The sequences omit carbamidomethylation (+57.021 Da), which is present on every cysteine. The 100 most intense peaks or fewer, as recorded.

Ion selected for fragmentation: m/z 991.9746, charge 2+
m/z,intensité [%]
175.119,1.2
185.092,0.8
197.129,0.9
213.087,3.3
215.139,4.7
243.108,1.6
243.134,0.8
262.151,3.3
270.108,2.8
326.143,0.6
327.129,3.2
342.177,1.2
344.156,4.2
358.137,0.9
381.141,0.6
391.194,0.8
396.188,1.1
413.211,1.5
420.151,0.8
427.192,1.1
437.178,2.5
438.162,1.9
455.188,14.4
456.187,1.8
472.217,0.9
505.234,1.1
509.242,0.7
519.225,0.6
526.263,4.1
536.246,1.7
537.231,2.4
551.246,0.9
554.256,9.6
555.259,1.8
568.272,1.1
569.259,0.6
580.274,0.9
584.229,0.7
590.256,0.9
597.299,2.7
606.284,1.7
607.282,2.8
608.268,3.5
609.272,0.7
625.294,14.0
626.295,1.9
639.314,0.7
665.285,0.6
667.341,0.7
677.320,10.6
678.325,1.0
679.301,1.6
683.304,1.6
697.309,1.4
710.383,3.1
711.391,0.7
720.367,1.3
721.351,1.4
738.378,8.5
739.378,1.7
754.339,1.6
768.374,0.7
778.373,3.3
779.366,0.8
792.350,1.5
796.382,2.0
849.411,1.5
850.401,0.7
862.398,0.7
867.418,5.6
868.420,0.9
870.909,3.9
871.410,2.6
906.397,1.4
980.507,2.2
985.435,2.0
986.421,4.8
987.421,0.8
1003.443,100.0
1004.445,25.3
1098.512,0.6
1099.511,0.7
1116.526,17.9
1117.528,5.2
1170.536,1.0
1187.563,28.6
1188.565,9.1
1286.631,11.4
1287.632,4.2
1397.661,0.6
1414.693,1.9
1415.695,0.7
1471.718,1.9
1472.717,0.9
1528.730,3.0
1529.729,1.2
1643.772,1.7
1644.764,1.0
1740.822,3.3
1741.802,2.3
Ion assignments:
y1 +R	175.119
y2 +S	262.151
y3 +E	391.194
y4 +N	505.234
y5 +T	606.284
y6 +A	677.320
y7 +D	792.350
y8 +N	906.397
y9 +P	1003.443
y10 +I	1116.526
y11 +A	1187.563
y12 +V	1286.631
y13 +Q	1414.693
y14 +G	1471.718
y15 +G	1528.730
y16 +D	1643.772
y17 +P	1740.822
y17^2	870.909
b2 +EI	243.134
b6	569.259
b7 +Q	697.309
b8 +V	796.382
b9 +A	867.418
b10 +I	980.507
y9-18	985.435
y9-17	986.421
y10-18	1098.512
y10-17	1099.511
y11-17	1170.536
y13-17	1397.661
y17-17^2	862.398
b6-18	551.246
b7-18	679.301
b8-18	778.373
b9-18	849.411
b9-17	850.401
a2	215.139
int. PD-28	185.092
int. PD	213.087
int. GGQ	243.108
int. PDG	270.108
int. PND	327.129
int. GGQV	342.177
int. DGGQ	358.137
int. PDGGQ	455.188
int. PDGGQV	554.256
int. PDGGQ iso1	456.187
int. PDGGQV iso1	555.259
y6 iso1	678.325
b9 iso1	868.420
y17^2 iso1	871.410
y9-17 iso1	987.421
y9 iso1	1004.445
y10 iso1	1117.528
y11 iso1	1188.565
y12 iso1	1287.632
y13 iso1	1415.695
y14 iso1	1472.717
y15 iso1	1529.729
y16 iso1	1644.764
First choice: EIPDGGQVAIPNDATNESR, 0.99
Calculated monoisotopic mass: 1981.9341 Da | Precursor error: +0.3 ppm | Intensity explained: 80% | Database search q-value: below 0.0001 | Protein match: Lipoprotein (IGS65_008920, A0AAX1K2N1) | Precursor neutral mass: 1981.935 Da | Stretches of unproven order: E1-I2

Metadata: The sample was prepared from Streptococcus mutans serotype C. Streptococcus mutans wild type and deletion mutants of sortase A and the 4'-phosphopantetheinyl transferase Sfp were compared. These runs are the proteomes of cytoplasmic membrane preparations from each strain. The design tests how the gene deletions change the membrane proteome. The sample: material: cytoplasmic membrane; medium: Terleckyj defined medium; genotype: sfp deletion. The proteins underwent trypsin digestion. Tandem mass spectra were obtained on Q Exactive HF.